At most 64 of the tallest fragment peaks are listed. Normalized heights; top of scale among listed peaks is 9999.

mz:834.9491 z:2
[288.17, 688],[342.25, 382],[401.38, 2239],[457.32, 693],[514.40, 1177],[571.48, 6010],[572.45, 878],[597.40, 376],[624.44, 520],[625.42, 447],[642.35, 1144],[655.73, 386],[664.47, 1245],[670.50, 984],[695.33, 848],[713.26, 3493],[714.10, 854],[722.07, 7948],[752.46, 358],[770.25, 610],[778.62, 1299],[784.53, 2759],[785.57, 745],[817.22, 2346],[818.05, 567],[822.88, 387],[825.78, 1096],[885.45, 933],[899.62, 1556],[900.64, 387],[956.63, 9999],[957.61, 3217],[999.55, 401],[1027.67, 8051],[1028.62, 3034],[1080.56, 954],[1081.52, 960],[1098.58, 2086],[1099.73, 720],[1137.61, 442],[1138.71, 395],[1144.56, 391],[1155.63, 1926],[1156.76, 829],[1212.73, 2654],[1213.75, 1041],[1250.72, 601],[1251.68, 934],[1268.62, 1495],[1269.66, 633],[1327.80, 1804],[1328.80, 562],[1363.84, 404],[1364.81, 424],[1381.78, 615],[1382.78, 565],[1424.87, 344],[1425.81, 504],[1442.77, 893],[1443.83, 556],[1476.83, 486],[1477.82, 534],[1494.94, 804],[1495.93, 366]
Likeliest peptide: LLDDGQAGDNVGLLLR
Confidence: 99%
Modified residues: none
Elemental formula: C71H121N21O25
Mass error: -0.4 ppm
Share of listed intensity explained: 91%
Bonds covered: 13 of 15
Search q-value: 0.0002
Residues the ladder does not order: G5-Q6, G12-L13
Peak annotations: 288.17 y2, 342.25 b3, 401.38 y3, 457.32 b4, 514.40 y4 or b5, 571.48 y5, 572.45 y5 13C, 624.44 b6-H2O, 642.35 b6, 664.47 y13 2+, 670.50 y6, 695.33 b7-H2O, 713.26 b7 or y14-H2O 2+, 722.07 y14 2+, 752.46 b8-H2O, 778.62 y15 2+, 784.53 y7, 785.57 y7 13C, 825.78 p-H2O 2+, 885.45 b9, 899.62 y8, 900.64 y8 13C, 956.63 y9, 957.61 y9 13C, 999.55 b10, 1027.67 y10, 1028.62 y10 13C, 1080.56 b11-H2O, 1081.52 b11-NH3, 1098.58 b11, 1099.73 b11 13C, 1155.63 b12 or y11, 1212.73 y12, 1213.75 y12 13C, 1250.72 b13-H2O, 1251.68 b13-NH3, 1268.62 b13, 1269.66 b13 13C, 1327.80 y13, 1328.80 y13 13C, 1363.84 b14-H2O, 1364.81 b14-NH3, 1381.78 b14, 1382.78 b14 13C, 1424.87 y14-H2O, 1425.81 y14-NH3, 1442.77 y14, 1443.83 y14 13C, 1476.83 b15-H2O, 1477.82 b15-NH3, 1494.94 b15, 1495.93 b15 13C

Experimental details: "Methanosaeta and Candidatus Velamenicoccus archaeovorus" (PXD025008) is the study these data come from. Recorded for this sample: run type: fraction series; organism: Methanosaeta and Candidatus Velamenicoccus archaeovorus (enrichment culture); material: cells; medium: methanogenic medium with limonene as carbon source; extract: 10 000 S pellet (10kS cells); fraction: gel slice 04. The proteins underwent trypsin digestion. How were the spectra acquired? On LTQ Orbitrap Velos, using CID. Low-resolution MS/MS; allow 0.5 m/z on fragment masses.